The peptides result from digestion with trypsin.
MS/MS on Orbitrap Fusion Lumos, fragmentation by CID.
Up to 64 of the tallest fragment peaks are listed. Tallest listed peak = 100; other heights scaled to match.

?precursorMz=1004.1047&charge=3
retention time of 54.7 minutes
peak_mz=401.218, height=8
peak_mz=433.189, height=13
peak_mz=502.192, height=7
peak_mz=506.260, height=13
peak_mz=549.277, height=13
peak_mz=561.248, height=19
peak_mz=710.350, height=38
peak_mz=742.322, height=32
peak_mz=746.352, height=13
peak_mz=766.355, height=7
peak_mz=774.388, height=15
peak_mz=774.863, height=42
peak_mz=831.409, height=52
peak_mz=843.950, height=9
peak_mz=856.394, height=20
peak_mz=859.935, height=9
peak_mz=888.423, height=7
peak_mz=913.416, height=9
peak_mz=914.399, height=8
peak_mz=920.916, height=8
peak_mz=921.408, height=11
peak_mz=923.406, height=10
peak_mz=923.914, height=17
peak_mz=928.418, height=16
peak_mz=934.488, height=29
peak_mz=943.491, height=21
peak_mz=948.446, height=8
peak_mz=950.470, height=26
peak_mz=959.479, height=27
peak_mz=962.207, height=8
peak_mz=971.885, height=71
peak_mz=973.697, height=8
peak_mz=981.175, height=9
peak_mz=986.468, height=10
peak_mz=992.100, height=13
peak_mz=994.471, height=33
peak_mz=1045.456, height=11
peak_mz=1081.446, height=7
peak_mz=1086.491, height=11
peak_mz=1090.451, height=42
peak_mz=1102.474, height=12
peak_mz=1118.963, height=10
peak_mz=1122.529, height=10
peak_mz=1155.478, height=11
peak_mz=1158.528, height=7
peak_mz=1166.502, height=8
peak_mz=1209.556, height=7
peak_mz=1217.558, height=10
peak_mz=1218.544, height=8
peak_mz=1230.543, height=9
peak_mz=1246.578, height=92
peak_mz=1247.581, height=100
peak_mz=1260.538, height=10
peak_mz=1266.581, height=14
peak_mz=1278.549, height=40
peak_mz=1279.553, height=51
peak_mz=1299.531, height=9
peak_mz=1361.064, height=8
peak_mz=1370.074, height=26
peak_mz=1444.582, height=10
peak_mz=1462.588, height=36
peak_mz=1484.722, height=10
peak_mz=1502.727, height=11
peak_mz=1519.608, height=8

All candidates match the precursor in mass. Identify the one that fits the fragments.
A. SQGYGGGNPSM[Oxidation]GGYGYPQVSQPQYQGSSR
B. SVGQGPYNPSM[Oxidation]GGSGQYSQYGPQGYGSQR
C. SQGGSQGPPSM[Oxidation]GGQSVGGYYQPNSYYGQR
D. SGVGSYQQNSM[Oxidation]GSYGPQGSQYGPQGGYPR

Which one? D, SGVGSYQQNSM[Oxidation]GSYGPQGSQYGPQGGYPR. Per candidate, the matched b and y ions number 0 for A, 0 for B, 0 for C and 20 for D.

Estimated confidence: 0.99
Fragment annotation:
ion	m/z
y8	831.409
y15^2	774.863
b14	1462.588
y9	994.471
y16^2	856.394
y18^2	928.418
y7	774.388
y12	1266.581
y14^2	746.352
y5	549.277
y21^2	1102.474
b9	921.408
b11	1155.478
y20^2	1045.456
b14-18	1444.582
y10	1122.529
b13	1299.531
y23^2	1230.543
y22^2	1166.502
b15	1519.608
y11	1209.556
y15-17^2	766.355